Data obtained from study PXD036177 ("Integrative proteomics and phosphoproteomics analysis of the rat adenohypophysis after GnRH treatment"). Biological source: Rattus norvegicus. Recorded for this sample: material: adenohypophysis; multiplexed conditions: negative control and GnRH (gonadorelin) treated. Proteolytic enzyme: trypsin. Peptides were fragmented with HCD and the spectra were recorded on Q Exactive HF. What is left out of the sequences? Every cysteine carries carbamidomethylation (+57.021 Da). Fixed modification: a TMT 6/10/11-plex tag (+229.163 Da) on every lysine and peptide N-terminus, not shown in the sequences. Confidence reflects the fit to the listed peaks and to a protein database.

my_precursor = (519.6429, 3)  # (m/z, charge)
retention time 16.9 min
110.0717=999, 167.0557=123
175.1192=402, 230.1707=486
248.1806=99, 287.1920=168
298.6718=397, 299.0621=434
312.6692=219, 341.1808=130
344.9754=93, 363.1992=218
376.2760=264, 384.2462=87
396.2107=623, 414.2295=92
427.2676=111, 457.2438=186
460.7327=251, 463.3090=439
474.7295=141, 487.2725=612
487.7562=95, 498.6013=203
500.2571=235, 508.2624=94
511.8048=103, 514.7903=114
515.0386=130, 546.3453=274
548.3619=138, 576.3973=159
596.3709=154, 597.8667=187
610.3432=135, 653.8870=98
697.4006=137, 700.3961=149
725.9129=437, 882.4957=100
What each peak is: nothing assigned
Peptide: no reliable match
Neutral mass: 1555.907 Da